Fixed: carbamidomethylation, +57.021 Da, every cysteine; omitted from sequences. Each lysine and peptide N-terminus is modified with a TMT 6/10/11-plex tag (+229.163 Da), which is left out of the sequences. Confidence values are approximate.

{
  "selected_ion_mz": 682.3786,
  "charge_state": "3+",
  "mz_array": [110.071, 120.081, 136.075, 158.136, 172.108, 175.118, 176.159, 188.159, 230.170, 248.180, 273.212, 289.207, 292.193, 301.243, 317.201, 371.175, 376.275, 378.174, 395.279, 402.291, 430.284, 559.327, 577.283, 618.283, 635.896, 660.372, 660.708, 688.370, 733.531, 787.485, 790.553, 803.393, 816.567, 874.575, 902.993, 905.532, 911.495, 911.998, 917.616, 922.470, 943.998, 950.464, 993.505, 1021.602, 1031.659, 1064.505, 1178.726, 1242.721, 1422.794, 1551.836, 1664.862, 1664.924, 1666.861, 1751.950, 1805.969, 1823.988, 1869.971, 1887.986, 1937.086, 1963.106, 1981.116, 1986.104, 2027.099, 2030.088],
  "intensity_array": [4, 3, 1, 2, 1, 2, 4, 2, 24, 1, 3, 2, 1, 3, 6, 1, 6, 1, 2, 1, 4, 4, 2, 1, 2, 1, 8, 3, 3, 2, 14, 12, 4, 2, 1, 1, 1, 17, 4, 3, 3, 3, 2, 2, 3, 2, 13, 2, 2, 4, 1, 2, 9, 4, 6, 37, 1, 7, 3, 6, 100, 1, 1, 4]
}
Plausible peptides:
#1 SIEEDFNTM[Oxidation]KK: 90%
Modifications: oxidation on M9; Elemental formula: C81[13C]12H152N17[15N]3O28S; Monoisotopic mass: 2044.1119 Da; Mass error: +1.0 ppm; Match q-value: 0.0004; Stretches of unproven order: T8-M9
Matched peaks:
cleaved tag: 230.170
y6-CH4SO: 1178.726
b5: 803.393
b1: 317.201
y1: 376.275
y9-CH4SO: 1551.836
y3-CH4SO: 816.567
b3: 559.327
y4-CH4SO: 917.616
b2: 430.284
a6: 922.470
y2: 733.531
Imm-F: 120.081
b4: 688.370
y5-CH4SO: 1031.659
b6: 950.464
y8-CH4SO: 1422.794
y10-CH4SO: 1664.924
b7: 1064.505
y6: 1242.721
a1: 289.207
a2: 402.291
a4: 660.372

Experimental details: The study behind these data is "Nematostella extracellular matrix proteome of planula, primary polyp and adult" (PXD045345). Taxonomy: Nematostella vectensis. Sample conditions: material: decellularized mesoglea (extracellular matrix). The proteins had been digested by trypsin. Acquisition instrument: Q Exactive.